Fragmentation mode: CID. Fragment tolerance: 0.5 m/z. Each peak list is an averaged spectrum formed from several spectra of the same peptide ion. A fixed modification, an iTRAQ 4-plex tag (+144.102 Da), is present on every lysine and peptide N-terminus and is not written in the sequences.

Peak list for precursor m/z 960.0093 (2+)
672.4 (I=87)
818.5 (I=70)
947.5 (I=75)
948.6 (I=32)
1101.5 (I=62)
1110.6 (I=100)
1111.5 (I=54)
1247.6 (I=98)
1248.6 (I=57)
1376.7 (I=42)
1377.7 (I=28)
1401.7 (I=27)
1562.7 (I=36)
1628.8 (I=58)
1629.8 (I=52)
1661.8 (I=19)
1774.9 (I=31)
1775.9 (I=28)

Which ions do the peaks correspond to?
818.5: y6, 947.5: y7, 1110.6: y8, 1247.6: y9, 1376.7: y10, 1562.7: y12, 1661.8: y13, 672.4: b5, 1101.5: b8, 1401.7: b11, 1628.8: b13, 948.6: y7 iso1, 1111.5: y8 iso1, 1248.6: y9 iso1, 1377.7: y10 iso1, 1629.8: b13 iso1

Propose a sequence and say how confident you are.
#1 IVGEEHYETAQQVK: 0.99

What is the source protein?
ATP synthase subunit beta, chloroplastic (atpB, P19366), residues 379 to 392.

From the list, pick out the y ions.
y6, y7, y8, y9, y10, y12 and y13.